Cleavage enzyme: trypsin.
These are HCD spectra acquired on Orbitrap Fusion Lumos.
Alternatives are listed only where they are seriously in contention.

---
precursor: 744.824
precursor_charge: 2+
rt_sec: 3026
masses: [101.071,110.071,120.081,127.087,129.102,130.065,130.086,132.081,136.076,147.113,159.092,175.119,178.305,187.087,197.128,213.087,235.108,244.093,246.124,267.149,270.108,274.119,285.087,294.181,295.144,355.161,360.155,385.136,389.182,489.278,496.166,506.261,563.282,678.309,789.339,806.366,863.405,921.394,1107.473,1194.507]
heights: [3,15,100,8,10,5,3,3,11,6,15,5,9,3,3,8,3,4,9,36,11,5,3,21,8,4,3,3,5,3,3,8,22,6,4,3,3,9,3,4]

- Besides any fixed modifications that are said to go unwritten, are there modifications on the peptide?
  No modification to report.

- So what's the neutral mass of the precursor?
  Neutral mass = 2 × (m/z − 1.00728) = 1487.633 Da.

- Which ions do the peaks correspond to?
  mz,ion
147.11,y1+ +K
294.18,y2+ +F
506.26,y4+ +PD
563.28,y5+ +G
678.31,y6+ +D
806.37,y7+ +Q
921.39,y8+ +D
1107.47,y9+ +W
1194.51,y10+ +S
295.14,b2+ +FF
129.10,y1-H2O+
130.09,y1-NH3+
789.34,y7-NH3+
267.15,a2+
213.09,internal-PD
235.11,internal-FS
244.09,internal-DQ
246.12,internal-SW-CO
270.11,internal-DGP
274.12,internal-SW
360.16,internal-PDF
385.14,internal-DGPD
101.07,Q immonium
120.08,F immonium
159.09,W immonium

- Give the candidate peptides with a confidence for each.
  FFSWDQDGPDFK
Confidence: 99%